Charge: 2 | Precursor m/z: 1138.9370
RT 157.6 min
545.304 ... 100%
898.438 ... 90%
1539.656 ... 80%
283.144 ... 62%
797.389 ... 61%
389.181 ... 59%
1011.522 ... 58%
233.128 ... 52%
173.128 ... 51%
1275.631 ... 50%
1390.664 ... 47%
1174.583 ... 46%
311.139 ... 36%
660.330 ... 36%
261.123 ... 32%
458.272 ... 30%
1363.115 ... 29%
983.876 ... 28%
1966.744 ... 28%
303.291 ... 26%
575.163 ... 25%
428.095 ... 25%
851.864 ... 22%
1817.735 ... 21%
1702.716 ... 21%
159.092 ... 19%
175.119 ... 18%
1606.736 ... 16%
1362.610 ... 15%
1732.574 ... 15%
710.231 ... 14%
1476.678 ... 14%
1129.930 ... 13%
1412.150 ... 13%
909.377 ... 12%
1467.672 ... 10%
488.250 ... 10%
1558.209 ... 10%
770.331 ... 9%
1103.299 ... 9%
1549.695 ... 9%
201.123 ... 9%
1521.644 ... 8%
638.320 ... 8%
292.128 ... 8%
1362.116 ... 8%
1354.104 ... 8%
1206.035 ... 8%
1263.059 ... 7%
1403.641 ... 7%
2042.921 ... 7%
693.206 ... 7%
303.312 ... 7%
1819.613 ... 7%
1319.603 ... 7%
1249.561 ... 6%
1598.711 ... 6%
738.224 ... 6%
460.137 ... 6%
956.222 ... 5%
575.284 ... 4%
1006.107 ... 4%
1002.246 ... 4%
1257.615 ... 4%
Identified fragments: 175.12 y1, 458.27 y4, 545.30 y5, 660.33 y6, 797.39 y7, 898.44 y8, 1011.52 y9, 1174.58 y10, 1275.63 y11, 638.32 y11²⁺, 1390.66 y12, 1539.66 y13, 770.33 y13²⁺, 1702.72 y14, 851.86 y14²⁺, 1817.74 y15, 909.38 y15²⁺, 1966.74 y16, 983.88 y16²⁺, 311.14 b2, 460.14 b3, 575.16 b4, 738.22 b5, 1002.25 b7, 1103.30 b8, 1732.57 b13, 1819.61 b14, 1257.62 y11-H2O, 1521.64 y13-H2O, 283.14 a2, 710.23 a5, 1129.93 prec-H2O²⁺, 428.10 internal YC[+45.9877]D
Candidate: FYC[+45.9877]DYC[+45.9877]DTYLTHDSPSVR (confidence 99%)
Molecular formula: C98H137N23O32S4
Theoretical neutral mass: 2275.8683 Da
Intensity explained: 68%
Bond coverage: 14 of 17
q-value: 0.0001
Source protein: U1 small nuclear ribonucleoprotein C (Snrpc, Q62241)
Location: 4-21
Taxon: Mus musculus
Precursor neutral mass: 2275.859 Da
Order not fixed by the main ion series: F1-Y2, P15-V17

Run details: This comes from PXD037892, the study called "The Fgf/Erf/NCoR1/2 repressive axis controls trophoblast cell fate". The biological material was derived from Mus musculus. Sample conditions: strain: TSGFP trophoblast stem cell line; material: trophoblast stem cells; genotype: Tbl1x-3xFlag overexpression; treatment: PD0325901; dose: 3 µM; extract: anti-FLAG co-immunoprecipitation of nuclear extract, on-bead digest; method: Q Exactive HF. The peptides result from digestion with trypsin. Dissociation method: HCD.